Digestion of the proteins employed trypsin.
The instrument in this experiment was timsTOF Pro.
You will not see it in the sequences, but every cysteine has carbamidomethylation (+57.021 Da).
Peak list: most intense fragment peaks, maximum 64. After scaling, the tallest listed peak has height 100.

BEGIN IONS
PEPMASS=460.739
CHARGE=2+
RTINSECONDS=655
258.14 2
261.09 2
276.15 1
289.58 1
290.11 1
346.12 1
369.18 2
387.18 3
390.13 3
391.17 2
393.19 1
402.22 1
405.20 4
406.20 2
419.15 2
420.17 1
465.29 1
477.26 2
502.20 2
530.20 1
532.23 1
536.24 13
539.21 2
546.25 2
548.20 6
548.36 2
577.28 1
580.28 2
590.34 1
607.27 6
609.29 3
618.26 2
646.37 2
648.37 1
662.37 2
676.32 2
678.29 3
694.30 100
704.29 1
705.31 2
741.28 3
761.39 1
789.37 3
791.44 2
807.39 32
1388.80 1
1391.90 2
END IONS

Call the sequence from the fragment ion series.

The precursor m/z of 460.739 at charge 2+ translates to a neutral mass of 919.463 Da.

Series: y; read from: C-terminus; start: water plus a proton (19.018):
y2 276.15: +257.13 = a gap that may be A + W, or E + K, or R + T (this step gives no order)
y3 405.20: +129.05 = E
y4 536.24: +131.04 = M
y5 607.27: +71.03 = A
y6 694.30: +87.03 = S
y7 807.39: +113.09 = L/I
What remains between the final y ion and the whole peptide (MH+)? 113.08 = L/I

These singly charged ions give only part of the sequence: LLSAME<gap 257.13>. Each L may be isoleucine.

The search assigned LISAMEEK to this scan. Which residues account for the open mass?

257.13 Da is EK, whose residues add up to 257.138.
The whole peptide comes to 919.468 Da, against 919.463 measured.

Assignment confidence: very high
Marked peaks: y2-H2O 258.14; int. ME 261.09; y2 276.15; int. SAM 290.11; y3-H2O 387.18; y3 405.20; int. SAME 419.15; y4 536.24; y5 607.27; y6 694.30; y7-H2O 789.37; y7 807.39